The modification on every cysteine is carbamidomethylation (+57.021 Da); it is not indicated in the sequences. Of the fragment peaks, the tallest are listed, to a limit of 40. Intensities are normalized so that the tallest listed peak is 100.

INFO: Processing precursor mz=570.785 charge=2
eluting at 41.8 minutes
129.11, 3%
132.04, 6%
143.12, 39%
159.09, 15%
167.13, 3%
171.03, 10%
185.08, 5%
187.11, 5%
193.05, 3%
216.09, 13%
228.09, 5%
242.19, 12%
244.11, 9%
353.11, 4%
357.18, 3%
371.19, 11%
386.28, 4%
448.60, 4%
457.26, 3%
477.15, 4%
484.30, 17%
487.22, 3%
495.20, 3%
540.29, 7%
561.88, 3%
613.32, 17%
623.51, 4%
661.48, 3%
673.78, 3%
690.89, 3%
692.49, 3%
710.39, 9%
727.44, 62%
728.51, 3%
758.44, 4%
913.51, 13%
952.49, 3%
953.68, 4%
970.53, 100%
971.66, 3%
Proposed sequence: AVGWNELEGR[Label:13C(6)15N(4)], 99%
Modifications: a heavy SILAC label on R10
Elemental formula: C43[13C]6H75N11[15N]4O16
Monoisotopic mass: 1139.5599 Da
Matched intensity: 80%
Bonds covered: 8 of 9
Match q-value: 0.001
Organism: Homo sapiens
Residues the ladder does not order: A1-V2
Peak annotations: 143.12 = a2, 159.09 = Imm-W, 167.13 = y1-H2O, 171.03 = b2, 185.08 = y1, 228.09 = b3, 242.19 = y2, 353.11 = y3-H2O, 371.19 = y3, 386.28 = a4, 457.26 = y7 2+, 484.30 = y4, 561.88 = precursor-H2O 2+, 613.32 = y5, 710.39 = y6-NH3, 727.44 = y6, 728.51 = y6 M+1, 913.51 = y7, 952.49 = y8-H2O, 970.53 = y8, 971.66 = y8 M+1

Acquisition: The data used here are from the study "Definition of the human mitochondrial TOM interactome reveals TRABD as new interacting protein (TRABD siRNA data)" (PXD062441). Organism of origin: Homo sapiens. Sample details: strain: HEK293 Flp-In T-REx; material: whole cell lysate; medium: SILAC DMEM high glucose with 10% dialyzed FBS; time: 72 h after siRNA transfection; silac mix: TRABD siRNA versus non-targeting siRNA. Protease used: trypsin. Acquired on Orbitrap Ascend with HCD. Fragment masses are of low resolution, good to about 0.5 m/z.